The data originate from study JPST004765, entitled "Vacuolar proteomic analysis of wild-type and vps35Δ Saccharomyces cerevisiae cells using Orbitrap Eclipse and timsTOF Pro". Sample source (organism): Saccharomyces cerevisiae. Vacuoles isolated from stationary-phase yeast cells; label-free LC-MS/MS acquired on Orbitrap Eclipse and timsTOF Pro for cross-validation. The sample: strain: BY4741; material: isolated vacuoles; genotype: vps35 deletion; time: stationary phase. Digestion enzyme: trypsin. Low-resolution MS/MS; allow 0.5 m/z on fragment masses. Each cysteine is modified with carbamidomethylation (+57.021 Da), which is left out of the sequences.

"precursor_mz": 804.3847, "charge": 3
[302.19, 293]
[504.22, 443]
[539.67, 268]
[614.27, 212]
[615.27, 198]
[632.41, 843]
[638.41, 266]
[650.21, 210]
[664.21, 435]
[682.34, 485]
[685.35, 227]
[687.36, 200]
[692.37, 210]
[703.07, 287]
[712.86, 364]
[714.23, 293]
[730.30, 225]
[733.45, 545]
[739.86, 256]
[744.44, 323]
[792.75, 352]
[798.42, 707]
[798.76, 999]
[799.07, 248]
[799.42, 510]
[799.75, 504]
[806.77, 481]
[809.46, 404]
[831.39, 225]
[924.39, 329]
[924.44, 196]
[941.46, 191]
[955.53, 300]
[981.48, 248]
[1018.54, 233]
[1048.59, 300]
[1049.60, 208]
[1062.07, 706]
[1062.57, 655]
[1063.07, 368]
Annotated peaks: y6 = 632.41, y7 +T = 733.45, y10 +DSL = 1048.59, y12 2+ +KV = 638.41, y14 2+ +PD = 744.44, y15 3+ +E = 539.67, y19 2+ = 1018.54, y20 2+ +S = 1062.07, b4 = 504.22, b8 = 924.39, b12 2+ = 682.34, b13 2+ +D = 739.86, y3-NH3 = 302.19, b6-H2O = 614.27, b18-H2O 2+ = 981.48, y13-NH3 2+ or y13-H2O 2+ = 687.36, precursor-H2O 3+ = 798.76, y10 13C = 1049.60
Hits: {"CQSQGAYEPDKVDSLTTVISGR": "90%"}
Mods: only the fixed ones | Chemical formula: C100H163N29O38S | Theoretical neutral mass: 2410.1435 Da | Mass error: -4.6 ppm | Backbone bonds with an ion: 10 of 21 | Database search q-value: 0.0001 | Taxon: Saccharomyces cerevisiae | Observed mass: 2410.132 Da